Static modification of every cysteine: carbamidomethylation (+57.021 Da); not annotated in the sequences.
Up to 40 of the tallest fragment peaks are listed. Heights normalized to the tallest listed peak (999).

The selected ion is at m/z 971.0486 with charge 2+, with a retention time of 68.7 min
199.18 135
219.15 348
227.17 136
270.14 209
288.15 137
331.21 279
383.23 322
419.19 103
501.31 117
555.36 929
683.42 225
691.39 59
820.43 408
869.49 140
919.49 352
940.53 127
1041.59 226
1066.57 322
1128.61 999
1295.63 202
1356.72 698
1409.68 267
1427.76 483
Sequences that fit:
1) LLSSLADLSTAWQPAVLR (prob. 99%)
PTMs: none | Molecular formula: C88H145N23O26 | Monoisotopic mass: 1940.0731 Da | Explained intensity: 66% | Backbone bonds with an ion: 9 of 17
Matched peaks:
199.18 135 a2
219.15 348 ?
227.17 136 b2
270.14 209 LSS-H2O internal
288.15 137 LSS internal
331.21 279 ?
383.23 322 b4-H2O
419.19 103 ?
501.31 117 ?
555.36 929 y5
683.42 225 y6
691.39 59 ?
820.43 408 ?
869.49 140 y7
919.49 352 ?
940.53 127 y8
1041.59 226 y9
1066.57 322 ?
1128.61 999 y10
1295.63 202 ?
1356.72 698 y12
1409.68 267 ?
1427.76 483 y13

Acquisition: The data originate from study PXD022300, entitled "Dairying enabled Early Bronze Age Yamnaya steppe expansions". Conditions of this sample: organism: Homo sapiens; material: dental calculus (ancient). Proteins were digested with trypsin. Instrument used: Q Exactive HF.